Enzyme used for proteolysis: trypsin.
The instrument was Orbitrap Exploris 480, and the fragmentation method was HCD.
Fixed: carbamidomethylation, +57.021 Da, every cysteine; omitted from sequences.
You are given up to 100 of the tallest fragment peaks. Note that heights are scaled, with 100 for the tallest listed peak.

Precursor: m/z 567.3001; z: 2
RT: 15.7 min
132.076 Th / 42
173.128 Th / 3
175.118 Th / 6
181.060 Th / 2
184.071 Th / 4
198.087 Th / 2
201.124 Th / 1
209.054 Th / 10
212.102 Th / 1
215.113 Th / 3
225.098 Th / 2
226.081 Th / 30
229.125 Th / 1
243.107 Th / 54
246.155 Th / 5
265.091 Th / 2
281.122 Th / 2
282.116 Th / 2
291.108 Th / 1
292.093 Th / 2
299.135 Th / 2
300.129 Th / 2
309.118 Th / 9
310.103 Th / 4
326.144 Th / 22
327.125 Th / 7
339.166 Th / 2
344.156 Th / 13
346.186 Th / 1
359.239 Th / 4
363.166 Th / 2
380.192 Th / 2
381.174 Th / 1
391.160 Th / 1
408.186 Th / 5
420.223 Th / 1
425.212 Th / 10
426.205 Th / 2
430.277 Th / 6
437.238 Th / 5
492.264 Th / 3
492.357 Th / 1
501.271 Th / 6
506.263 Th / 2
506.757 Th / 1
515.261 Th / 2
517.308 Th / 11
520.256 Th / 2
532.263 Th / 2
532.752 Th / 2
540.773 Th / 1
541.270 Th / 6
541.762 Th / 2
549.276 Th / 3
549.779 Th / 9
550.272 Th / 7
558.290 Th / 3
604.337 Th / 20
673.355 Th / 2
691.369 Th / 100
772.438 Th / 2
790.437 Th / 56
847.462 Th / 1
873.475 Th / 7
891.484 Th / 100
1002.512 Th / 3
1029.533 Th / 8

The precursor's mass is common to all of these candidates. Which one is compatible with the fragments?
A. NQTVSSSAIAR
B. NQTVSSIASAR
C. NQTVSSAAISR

A

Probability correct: 99%
Ions assigned: [(173.128, "int TV-CO"), (175.118, "y1"), (201.124, "int TV"), (215.113, "a2"), (225.098, "b2-H2O"), (226.081, "b2-NH3"), (229.125, "y2-NH3"), (243.107, "b2"), (246.155, "y2"), (326.144, "b3-H2O"), (327.125, "b3-NH3"), (344.156, "b3"), (346.186, "y7++"), (359.239, "y3"), (425.212, "b4-H2O"), (430.277, "y4"), (437.238, "y9-H2O++"), (501.271, "y10-H2O++"), (517.308, "y5"), (558.290, "p-H2O++"), (604.337, "y6"), (673.355, "y7-H2O"), (691.369, "y7"), (790.437, "y8"), (873.475, "y9-H2O"), (891.484, "y9"), (1002.512, "y10-NH3")]